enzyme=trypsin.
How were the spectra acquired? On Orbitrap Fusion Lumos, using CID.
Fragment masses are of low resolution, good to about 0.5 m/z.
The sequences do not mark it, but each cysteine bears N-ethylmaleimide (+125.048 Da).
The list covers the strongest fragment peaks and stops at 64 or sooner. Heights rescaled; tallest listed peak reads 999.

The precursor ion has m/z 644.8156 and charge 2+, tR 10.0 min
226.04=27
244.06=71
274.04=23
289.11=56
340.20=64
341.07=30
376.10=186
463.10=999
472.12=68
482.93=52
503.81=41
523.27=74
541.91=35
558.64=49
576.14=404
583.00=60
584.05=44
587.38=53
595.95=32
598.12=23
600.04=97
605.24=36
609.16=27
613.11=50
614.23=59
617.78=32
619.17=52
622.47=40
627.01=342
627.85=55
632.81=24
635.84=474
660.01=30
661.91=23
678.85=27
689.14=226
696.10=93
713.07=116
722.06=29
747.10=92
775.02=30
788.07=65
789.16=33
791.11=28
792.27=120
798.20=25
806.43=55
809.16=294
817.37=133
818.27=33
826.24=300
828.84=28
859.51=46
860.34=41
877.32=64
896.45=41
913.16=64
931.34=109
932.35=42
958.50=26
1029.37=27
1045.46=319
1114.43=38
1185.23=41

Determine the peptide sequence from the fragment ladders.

With a charge of 2+, the precursor at m/z 644.8156 amounts to 1287.617 Da as a neutral molecule.

Take water plus a proton (19.018) as the start and read the y series from the C-terminus:
y(n) 289.11: +270.09 = possibly N + R (order not shown)
y(n) 376.10: +86.99 = S
y(n) 463.10: +87.00 = S
y(n) 576.14: +113.04 = L/I
y(n) 689.14: +113.00 = L/I
y(n) 817.37: +128.23 = K/Q
y(n) 931.34: +113.97 = N
y(n) 1045.46: +114.12 = N
Final y -> MH+: 243.16 = possibly D + K/Q, or E + N, or G + W, or R + S (order not shown)

b series, reading in from the N-terminus, initial value a proton (1.007):
b2 244.06: +243.05 = possibly D + K/Q, or E + N, or G + W, or R + S (order not shown)
b(n) 472.12: +228.06 = unidentified residues
b(n) 600.04: +127.92 = K/Q
b(n) 713.07: +113.03 = L/I
b(n) 826.24: +113.17 = L/I
b(n) 1114.43: +288.19 = unidentified residues
MH+ minus water minus the last b ion: 156.18 = R

b 1114.43 plus y 289.11 differs from the neutral mass plus two protons by 113.91 = a mass that would fit N, or G + G

From these steps alone: <gap 243.05>NN(K/Q)LLSS<gap 113.91>R. Any L could be I.

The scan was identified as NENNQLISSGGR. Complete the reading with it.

NE accounts for the 243.05 gap (calc. 243.086).
GG accounts for the 113.91 gap (calc. 114.043).
Calculated mass 1287.617 Da; observed 1287.617 Da.

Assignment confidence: 0.99
Fragment assignments: {"463.10": "y5", "635.84": "precursor-H2O^2+", "576.14": "y6", "1045.46": "y10", "826.24": "b7", "809.16": "b7-NH3", "689.14": "y7", "376.10": "y4", "817.37": "y8", "713.07": "b6", "931.34": "y9", "600.04": "b5", "696.10": "b6-NH3", "244.06": "b2", "472.12": "b4", "583.00": "b5-NH3", "289.11": "y3", "932.35": "y9 M+1", "1114.43": "b11", "818.27": "y8 M+1", "226.04": "b2-H2O", "1029.37": "a10"}